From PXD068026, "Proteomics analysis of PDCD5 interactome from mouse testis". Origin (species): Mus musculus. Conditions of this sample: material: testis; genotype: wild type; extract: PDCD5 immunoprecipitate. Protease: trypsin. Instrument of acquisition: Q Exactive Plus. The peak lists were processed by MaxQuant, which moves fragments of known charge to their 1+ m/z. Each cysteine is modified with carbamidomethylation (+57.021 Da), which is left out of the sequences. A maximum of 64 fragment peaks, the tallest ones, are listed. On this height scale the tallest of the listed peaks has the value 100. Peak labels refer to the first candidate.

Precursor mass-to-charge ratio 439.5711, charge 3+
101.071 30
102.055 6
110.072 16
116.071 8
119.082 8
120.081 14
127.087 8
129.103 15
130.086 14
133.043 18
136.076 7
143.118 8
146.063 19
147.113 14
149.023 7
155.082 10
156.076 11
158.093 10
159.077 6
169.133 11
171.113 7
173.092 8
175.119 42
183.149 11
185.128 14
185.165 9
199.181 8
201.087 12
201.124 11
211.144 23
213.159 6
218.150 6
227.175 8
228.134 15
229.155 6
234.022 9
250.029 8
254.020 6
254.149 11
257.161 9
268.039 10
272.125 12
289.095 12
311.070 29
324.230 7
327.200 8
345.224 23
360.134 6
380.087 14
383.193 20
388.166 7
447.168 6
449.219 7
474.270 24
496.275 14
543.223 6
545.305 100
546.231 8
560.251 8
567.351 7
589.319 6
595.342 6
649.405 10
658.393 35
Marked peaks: immonium Q (101.071) | immonium E (102.055) | immonium C(cam) (133.043) | y1-17 (158.093) | y1 (175.119) | b2 (201.124) | b3-18 (254.149) | y2-17 (257.161) | AEA internal (272.125) | y3 (345.224) | ACQ internal (360.134) | CQV internal (388.166) | SACQ internal (447.168) | y4 (474.270) | b5-17 (543.223) | y5 (545.305) | b5 (560.251) | y6 (658.393)
Candidates, best first:
1. ISACQVIAEAVR: firm
Modifications: only the fixed ones
Chemical formula: C55H97N17O18S
Monoisotopic mass: 1315.6918 Da
Error: -0.3 ppm
Intensity explained: 42%
Backbone bonds with an ion: 7 of 11
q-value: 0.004
Source protein: T-complex protein 1 subunit eta (Cct7, P80313)
Location: 26-37
Protein's organism: Mus musculus
Measured neutral mass: 1315.691 Da
Cleavage: one end was not made by the enzyme